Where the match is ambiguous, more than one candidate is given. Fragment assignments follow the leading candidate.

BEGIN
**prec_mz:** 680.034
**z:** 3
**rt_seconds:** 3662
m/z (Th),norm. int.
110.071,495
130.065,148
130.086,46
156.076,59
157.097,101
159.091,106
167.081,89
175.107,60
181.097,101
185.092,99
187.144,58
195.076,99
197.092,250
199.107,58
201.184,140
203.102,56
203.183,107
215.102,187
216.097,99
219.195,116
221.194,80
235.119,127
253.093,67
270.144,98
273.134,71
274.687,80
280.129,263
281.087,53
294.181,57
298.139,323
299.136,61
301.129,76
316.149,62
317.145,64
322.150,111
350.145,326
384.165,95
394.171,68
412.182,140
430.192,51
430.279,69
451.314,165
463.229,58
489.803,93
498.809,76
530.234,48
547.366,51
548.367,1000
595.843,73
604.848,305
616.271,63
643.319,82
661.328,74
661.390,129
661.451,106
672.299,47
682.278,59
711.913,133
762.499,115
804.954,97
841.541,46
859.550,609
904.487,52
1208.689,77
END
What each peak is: 451.31: y1 | 548.37: y2 | 274.69: y2 2+ | 661.45: y3 | 762.50: y4 | 859.55: y5 | 430.28: y5 2+ | 498.81: y6 2+ | 1208.69: y8 | 604.85: y8 2+ | 661.39: y9 2+ | 711.91: y10 2+ | 804.95: y11 2+ | 215.10: b2 | 316.15: b3 | 430.19: b4 | 616.27: b5 | 841.54: y5-H2O | 489.80: y6-H2O 2+ | 595.84: y8-H2O 2+ | 197.09: b2-H2O | 298.14: b3-H2O | 412.18: b4-H2O | 175.11: TT-CO internal | 181.10: PT-H2O internal | 185.09: TT-H2O internal | 199.11: PT internal | 203.10: TT internal | 216.10: TN internal | 235.12: HP internal | 253.09: DH internal | 273.13: NW-CO internal | 299.14: TTN-H2O internal | 301.13: NW internal | 317.15: TTN internal | 350.15: PDH internal | 463.23: LPDH internal | 661.33: PDHPTL internal | 110.07: imm(H) | 159.09: imm(W)
Rank 1: [+42.0106]-ATTNWTLPDHPTLPK[+304.2054]
Estimated confidence: confident, 99%
Modified residues: acetylation on the N-terminus and an iTRAQ 8-plex tag on K15
Formula: C86[13C]7H144N23[15N]O27
Intensity explained: 75%
Bond coverage: 12 of 14
Neutral mass: 2037.080 Da

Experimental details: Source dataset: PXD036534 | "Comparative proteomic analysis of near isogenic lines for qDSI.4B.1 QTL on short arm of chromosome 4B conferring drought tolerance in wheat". The sample derives from Triticum aestivum. Near-isogenic wheat lines differing at the drought tolerance QTL qDSI.4B.1 on chromosome 4BS (tolerant versus susceptible isolines) were grown under well-watered or drought stress conditions, and flag leaves were sampled 7 days after anthesis. Leaf proteomes were compared by iTRAQ 8-plex labelling to find proteins behind the tolerance, with three biological replicates. Sample conditions: strain: near-isogenic line pair qDSI.4B.1-8; material: flag leaf; time: 7 days after anthesis; fraction: 8. Proteins were proteolysed with trypsin. The instrument in this experiment was Q Exactive HF.